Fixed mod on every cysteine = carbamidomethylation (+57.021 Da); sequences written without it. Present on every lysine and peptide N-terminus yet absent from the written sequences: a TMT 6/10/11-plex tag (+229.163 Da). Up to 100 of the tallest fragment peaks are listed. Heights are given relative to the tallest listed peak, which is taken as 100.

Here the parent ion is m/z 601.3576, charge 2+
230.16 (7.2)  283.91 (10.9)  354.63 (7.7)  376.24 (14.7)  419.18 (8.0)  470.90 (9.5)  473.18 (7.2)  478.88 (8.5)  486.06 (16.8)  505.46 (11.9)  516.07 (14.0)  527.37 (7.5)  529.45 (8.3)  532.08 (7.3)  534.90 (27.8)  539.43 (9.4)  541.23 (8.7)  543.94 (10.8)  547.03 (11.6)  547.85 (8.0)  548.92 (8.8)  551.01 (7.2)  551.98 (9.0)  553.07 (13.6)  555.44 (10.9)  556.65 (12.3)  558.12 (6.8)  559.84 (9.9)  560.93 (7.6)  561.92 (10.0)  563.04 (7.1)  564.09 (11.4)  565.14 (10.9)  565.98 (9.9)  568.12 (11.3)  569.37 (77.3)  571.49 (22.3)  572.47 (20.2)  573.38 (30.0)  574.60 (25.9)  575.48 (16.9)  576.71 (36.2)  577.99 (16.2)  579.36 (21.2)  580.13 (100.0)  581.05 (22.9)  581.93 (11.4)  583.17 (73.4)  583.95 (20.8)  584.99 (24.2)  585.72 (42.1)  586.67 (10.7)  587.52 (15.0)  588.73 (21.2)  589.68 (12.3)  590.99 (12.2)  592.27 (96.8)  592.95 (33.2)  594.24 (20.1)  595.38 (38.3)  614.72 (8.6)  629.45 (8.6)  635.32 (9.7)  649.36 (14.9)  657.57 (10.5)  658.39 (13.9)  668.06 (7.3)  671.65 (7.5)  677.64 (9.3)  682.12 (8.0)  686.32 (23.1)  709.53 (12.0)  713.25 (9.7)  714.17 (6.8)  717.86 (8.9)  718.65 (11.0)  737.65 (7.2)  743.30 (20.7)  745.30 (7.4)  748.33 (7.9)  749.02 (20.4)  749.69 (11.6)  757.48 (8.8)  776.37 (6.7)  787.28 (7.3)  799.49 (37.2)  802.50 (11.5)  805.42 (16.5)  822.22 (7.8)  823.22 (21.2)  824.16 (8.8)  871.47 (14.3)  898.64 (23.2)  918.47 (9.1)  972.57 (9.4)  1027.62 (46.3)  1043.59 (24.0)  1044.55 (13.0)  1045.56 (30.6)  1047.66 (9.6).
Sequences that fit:
#1 TNQILVER | almost certain
Calculated mass: 1200.7029 Da | Precursor mass error: -1.9 ppm | Intensity explained: 15% | Bond coverage: 6 of 7 | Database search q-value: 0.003 | From protein: Carbamoyl-phosphate synthase [ammonia], mitochondrial (Cps1, P07756) | Residues: 617-624 | Precursor neutral mass: 1200.701 Da | Peptide ends: one end was not made by the enzyme | Residues the ladder does not order: none
Ions assigned: 573.38 is b_3 | 592.27 is prec-H2O²⁺ | 629.45 is y_5 | 757.48 is y_6 | 799.49 is b_5 | 871.47 is y_7 | 898.64 is b_6 | 1027.62 is b_7

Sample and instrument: The sample under study is from Rattus norvegicus. The sample: strain: Han Wistar (RjHan:WI); time: 12 weeks on diet; diet: CDAA and CSAA animals mixed in one TMT plex. Proteins were digested with trypsin. Which instrument and fragmentation? Orbitrap Fusion Lumos and CID. Fragments were measured at unit resolution, so match them within 0.5 m/z.